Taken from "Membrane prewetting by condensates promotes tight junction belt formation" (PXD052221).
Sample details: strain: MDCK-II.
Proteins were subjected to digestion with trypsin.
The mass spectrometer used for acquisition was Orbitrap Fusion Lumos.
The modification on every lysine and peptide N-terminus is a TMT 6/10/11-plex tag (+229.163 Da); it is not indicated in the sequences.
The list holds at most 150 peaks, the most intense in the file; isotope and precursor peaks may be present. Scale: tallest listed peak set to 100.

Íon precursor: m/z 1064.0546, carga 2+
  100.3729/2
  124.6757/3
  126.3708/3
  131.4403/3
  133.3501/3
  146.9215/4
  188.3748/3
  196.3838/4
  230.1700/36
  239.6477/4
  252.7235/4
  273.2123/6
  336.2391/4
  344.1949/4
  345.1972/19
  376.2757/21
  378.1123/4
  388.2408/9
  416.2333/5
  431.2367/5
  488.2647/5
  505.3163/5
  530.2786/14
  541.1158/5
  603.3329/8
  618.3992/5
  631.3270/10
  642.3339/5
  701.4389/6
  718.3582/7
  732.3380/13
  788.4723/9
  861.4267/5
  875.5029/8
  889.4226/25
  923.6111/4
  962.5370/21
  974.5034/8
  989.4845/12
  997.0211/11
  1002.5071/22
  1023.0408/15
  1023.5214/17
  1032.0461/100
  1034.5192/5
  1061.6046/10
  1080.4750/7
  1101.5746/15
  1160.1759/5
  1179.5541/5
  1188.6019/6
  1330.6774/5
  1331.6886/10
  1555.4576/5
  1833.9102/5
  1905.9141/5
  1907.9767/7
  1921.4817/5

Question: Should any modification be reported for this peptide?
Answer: Yes. To be listed: oxidation on M13.

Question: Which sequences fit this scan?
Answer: DANTSGNLVSSSM(ox)LEK, firm, 99%

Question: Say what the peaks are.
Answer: 230.1700 = intact tag | 345.1972 = b1 | 376.2757 = y1 | 388.2408 = a2 | 416.2333 = b2 | 505.3163 = y2 | 530.2786 = b3 | 603.3329 = a4 | 618.3992 = y3 | 631.3270 = b4 | 701.4389 = y4-CH4SO | 718.3582 = b5 | 788.4723 = y5-CH4SO | 861.4267 = a7 | 875.5029 = y6-CH4SO | 889.4226 = b7 | 962.5370 = y7-CH4SO | 1002.5071 = b8 | 1061.6046 = y8-CH4SO | 1101.5746 = b9 | 1188.6019 = b10

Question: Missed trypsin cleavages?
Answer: Zero missed sites.

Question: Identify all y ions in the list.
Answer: y1, y2 and y3.